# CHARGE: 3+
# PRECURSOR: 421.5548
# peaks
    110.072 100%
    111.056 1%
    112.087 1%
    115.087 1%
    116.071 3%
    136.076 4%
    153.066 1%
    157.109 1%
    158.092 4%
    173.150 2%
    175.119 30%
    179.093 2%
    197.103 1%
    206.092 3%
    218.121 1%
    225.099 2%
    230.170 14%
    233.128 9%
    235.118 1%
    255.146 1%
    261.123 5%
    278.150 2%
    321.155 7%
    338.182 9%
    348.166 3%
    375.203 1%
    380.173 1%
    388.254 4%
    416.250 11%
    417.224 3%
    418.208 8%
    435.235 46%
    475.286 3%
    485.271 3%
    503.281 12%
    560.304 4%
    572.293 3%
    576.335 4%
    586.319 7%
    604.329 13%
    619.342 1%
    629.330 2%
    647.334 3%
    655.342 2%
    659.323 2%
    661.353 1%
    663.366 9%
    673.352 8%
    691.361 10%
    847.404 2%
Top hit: (+229.16)-WSTSHPYR
Match confidence: 0.99
PTMs: a TMT 6/10/11-plex tag on the N-terminus
Calculated monoisotopic mass: 1261.6407 Da
Precursor error: +1.5 ppm
Matched intensity: 91%
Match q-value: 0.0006
Source protein: Non-receptor tyrosine-protein kinase TYK2 (TYK2, P29597)
Neutral mass: 1261.643 Da
Specificity: one end was not made by the enzyme
Stretches of unproven order: none
Assigned peaks: immonium H 110.072, y3 435.235, y1 175.119, tag ion 230.170, b3 604.329, b2 503.281, b1 416.250, b4 691.361, internal PY-CO 233.128, y2 338.182, a4 663.366, y3-NH3 418.208, b4-H2O 673.352, y2-NH3 321.155, b3-H2O 586.319, internal PY 261.123, y1-NH3 158.092, a3 576.335, a1 388.254, immonium Y 136.076, b2-H2O 485.271, a2 475.286, y3-H2O 417.224, y4 572.293, y7 847.404, y5 659.323, internal SH 225.099, internal SH-CO 197.103, immonium R-NH3 112.087, internal HP 235.118, y3²⁺ 218.121, y1-H2O 157.109

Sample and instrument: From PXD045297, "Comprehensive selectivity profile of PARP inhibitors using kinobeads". Sample species: Homo sapiens. The digesting enzyme was trypsin.